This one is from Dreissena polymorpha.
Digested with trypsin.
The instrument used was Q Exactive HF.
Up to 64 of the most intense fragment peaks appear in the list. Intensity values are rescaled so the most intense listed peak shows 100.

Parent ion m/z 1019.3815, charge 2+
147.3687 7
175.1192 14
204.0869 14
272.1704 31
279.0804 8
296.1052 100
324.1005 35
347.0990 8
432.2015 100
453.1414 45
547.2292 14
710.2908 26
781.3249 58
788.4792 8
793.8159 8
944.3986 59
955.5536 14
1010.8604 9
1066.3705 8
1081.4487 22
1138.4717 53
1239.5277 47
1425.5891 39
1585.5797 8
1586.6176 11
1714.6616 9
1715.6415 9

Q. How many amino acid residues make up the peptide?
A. It has 16 residues.

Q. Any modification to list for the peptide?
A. Yes, this peptide carries carbamidomethylation on C1, carbamidomethylation on C4 and carbamidomethylation on C14.

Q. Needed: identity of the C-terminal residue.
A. Arginine, i.e. R.

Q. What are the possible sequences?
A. C[Carbamidomethyl]YEC[Carbamidomethyl]GETGHYAYDC[Carbamidomethyl]PR
Reliability: 0.99

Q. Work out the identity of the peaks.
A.
175.1192  y1+
272.1704  y2+
296.1052  a2+
324.1005  b2+
347.0990  internal EC[Carbamidomethyl]G
432.2015  y3+
453.1414  b3+
547.2292  y4+
710.2908  y5+
781.3249  y6+
944.3986  y7+
1010.8604  prec-NH3++
1081.4487  y8+
1138.4717  y9+
1239.5277  y10+
1425.5891  y12+
1714.6616  y14+

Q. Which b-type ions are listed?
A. b2 and b3.

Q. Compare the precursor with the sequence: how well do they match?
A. Against the calculated m/z of 1019.3798, the error is +1.6 ppm.

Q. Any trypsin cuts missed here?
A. Count: 0.

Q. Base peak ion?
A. The ion a2+ gives the peak at m/z 296.1052; it corresponds to the first 2 residues (CY), charge 1+, minus CO.